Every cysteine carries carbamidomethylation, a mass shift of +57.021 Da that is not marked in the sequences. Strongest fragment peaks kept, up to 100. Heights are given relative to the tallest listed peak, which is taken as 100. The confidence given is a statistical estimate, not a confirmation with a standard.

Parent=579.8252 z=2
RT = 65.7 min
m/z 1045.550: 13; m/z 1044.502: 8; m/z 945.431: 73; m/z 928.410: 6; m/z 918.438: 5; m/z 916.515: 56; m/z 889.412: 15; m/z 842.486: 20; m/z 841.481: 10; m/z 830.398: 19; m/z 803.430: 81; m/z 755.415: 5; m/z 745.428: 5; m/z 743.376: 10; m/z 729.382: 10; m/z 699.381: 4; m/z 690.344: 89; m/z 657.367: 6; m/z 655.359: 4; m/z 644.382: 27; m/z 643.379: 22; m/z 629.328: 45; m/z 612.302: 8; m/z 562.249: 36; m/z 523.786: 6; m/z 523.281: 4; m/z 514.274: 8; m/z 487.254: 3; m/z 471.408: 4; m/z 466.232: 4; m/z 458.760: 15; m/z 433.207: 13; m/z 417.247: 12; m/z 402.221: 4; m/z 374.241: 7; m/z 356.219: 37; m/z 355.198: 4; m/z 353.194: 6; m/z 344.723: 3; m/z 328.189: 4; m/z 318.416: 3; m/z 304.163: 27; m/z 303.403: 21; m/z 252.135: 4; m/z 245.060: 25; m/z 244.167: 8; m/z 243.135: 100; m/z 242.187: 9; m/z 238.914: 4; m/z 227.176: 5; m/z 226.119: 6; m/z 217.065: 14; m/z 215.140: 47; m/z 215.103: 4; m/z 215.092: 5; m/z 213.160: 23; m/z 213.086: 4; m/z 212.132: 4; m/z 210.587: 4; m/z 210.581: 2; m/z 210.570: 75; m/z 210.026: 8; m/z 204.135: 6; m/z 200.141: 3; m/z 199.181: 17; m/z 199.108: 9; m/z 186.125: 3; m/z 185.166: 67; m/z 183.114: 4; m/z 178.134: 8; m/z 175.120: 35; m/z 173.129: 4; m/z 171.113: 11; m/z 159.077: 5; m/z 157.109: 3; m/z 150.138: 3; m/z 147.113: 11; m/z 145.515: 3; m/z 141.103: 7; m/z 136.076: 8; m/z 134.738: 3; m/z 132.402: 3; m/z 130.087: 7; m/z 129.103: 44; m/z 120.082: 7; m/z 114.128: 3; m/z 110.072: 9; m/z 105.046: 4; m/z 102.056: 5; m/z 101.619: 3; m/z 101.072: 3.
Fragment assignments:
y1 175.120
y2 304.163
y3 433.207
y4 562.249
y5 690.344
y6 803.430
y6²⁺ 402.221
y7 916.515
y7²⁺ 458.760
y8 1045.550
y8²⁺ 523.281
b2 243.135
b3 356.219
y1-H2O 157.109
y8-H2O²⁺ 514.274
a2 215.140
E immonium 102.056
ID: IEIIKEEER
How sure: 99%
Formula: C50H87N13O18
Mass error: +5.7 ppm
Intensity explained: 41%
Bonds covered: 8 of 8
From protein: Mitochondrial proton/calcium exchanger protein (Letm1, P91927)
Taxon: Drosophila melanogaster
Residues the ladder does not order: none

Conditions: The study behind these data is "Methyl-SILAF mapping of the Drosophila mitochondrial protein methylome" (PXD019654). The sample originates from Drosophila melanogaster. Protease used: trypsin. Fragmentation = HCD.